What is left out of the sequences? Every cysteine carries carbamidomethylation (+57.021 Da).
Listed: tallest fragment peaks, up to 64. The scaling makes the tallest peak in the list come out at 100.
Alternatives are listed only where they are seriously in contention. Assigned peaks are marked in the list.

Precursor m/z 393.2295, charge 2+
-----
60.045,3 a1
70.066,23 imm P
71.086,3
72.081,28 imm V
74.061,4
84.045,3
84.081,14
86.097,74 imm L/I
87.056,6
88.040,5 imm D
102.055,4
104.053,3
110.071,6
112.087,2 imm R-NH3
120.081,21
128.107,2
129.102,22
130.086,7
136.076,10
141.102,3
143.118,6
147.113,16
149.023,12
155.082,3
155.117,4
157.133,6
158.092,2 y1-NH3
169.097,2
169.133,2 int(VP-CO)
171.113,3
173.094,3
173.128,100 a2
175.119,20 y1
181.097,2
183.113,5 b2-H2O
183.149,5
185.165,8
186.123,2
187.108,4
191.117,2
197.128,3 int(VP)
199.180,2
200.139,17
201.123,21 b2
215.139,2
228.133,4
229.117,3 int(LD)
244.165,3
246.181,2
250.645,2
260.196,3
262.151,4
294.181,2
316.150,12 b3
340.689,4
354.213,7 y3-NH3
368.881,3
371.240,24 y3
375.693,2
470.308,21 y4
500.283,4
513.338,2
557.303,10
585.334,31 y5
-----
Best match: SLDVPVR, 80%
Measured neutral mass: 784.444 Da

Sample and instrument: The proteins had been digested by trypsin.